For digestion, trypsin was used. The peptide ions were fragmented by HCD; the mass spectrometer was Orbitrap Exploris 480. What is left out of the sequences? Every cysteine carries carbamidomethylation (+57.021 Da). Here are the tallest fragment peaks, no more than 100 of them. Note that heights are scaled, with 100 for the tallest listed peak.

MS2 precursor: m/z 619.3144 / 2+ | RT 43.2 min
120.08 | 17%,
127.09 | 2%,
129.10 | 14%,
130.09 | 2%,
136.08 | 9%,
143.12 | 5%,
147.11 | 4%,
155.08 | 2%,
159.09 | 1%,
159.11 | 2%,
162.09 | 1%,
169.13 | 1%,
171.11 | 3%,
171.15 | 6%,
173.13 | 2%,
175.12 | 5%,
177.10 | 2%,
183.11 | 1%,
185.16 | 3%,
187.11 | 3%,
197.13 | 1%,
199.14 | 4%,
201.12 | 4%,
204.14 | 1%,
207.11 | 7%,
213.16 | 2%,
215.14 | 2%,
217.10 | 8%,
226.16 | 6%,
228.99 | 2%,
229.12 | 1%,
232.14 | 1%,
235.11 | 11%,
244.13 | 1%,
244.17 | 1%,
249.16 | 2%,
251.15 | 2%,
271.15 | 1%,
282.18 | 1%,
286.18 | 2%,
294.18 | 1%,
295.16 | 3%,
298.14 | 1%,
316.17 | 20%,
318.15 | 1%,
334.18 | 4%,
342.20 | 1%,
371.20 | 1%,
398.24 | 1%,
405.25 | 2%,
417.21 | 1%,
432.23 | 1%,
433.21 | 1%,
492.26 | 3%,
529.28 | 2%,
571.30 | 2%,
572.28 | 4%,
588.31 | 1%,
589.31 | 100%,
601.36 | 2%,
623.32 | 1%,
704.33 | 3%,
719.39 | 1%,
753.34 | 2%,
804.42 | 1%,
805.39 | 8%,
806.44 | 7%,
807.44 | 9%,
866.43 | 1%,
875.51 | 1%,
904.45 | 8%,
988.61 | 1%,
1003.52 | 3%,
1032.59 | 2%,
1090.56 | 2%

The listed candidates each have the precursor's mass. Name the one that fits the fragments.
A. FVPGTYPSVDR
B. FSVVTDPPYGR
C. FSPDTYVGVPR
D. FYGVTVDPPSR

Option B: FSVVTDPPYGR. The number of matched b and y ions is 2 for A, 12 for B, 4 for C and 2 for D.

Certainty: almost certain
Assigned peaks:
imm F	120.08
imm Y	136.08
int. SV-CO	159.11
int. VV-CO	171.15
int. VT-CO	173.13
y1	175.12
int. VT-H2O	183.11
int. SV	187.11
int. VV	199.14
int. VT	201.12
a2	207.11
b2-H2O	217.10
y2	232.14
b2	235.11
int. SVV	286.18
y5(2+)	295.16
b3-H2O	316.17
int. PYG	318.15
b3	334.18
y4	492.26
y5-NH3	572.28
y5	589.31
y6	704.33
y7	805.39
y8	904.45
y9	1003.52
y10	1090.56